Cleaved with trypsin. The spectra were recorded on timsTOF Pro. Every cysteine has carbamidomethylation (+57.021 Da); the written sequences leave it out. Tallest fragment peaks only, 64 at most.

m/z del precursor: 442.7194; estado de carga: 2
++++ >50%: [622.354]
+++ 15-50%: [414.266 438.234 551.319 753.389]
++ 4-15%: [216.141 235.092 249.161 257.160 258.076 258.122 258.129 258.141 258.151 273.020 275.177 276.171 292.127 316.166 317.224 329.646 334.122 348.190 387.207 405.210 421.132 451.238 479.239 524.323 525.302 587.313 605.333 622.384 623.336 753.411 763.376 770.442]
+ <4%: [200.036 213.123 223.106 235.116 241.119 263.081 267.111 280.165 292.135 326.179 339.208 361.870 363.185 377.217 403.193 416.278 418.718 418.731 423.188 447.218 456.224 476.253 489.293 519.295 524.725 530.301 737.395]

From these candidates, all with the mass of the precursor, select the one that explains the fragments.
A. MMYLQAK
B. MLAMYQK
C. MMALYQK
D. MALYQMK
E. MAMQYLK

Choose C, MMALYQK. b and y ions that find a matching peak: 2 for A, 4 for B, 6 for C, 3 for D and 3 for E.

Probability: 0.99
Peak assignments: 235.092: a2, 257.160: y2-H2O, 258.141: y2-NH3, 275.177: y2, 292.127: YQ internal, 316.166: MAL internal, 334.122: b3, 348.190: ALY internal, 405.210: LYQ internal, 438.234: y3, 476.253: ALYQ internal, 551.319: y4, 605.333: y5-NH3, 622.354: y5, 753.389: y6